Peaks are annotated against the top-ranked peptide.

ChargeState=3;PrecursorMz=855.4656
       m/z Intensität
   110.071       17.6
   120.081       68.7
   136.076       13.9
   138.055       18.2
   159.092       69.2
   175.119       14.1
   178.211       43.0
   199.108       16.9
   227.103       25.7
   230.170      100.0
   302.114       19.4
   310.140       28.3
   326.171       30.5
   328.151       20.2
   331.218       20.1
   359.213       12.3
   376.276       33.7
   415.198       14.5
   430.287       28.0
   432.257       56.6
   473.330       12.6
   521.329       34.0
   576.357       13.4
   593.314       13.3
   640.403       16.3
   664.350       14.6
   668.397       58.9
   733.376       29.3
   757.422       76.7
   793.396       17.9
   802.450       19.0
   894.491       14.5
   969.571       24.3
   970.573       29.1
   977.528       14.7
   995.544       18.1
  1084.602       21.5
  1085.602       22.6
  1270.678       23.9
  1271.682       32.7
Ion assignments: 175.119 y1 +R; 432.257 y4 +LSG; 757.422 y7 +PLD; 969.571 y9 +LV; 1084.602 y10 +D; 1270.678 y11 +W; 521.329 b2 +K[TMT6plex]Y; 668.397 b3 +F; 894.491 b5 +PE; 995.544 b6 +T; 977.528 b6-H2O; 640.403 a3; 199.108 internal PE-CO; 227.103 internal PE; 302.114 internal WD; 310.140 internal PET-H2O; 326.171 internal PLD; 328.151 internal PET; 415.198 internal IWD; 120.081 Imm-F; 136.076 Imm-Y; 159.092 Imm-W; 230.170 intact tag; 970.573 y9 iso1; 1085.602 y10 iso1; 1271.682 y11 iso1
First choice: K[TMT6plex]YFPETWIWDLVPLDLSGR
Estimated confidence: moderate, 75%
Alternative assignments: [TMT6plex]-KYFPETWIWDLVPLDLSGR [very low, 20%]
From protein: Pregnancy zone protein-like (PZP, A0ABI7YCX2); Species: Felis catus

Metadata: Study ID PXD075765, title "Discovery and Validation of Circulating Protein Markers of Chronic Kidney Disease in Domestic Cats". Sample: Felis catus. Protease: trypsin. The peptides were measured on Orbitrap Fusion Lumos.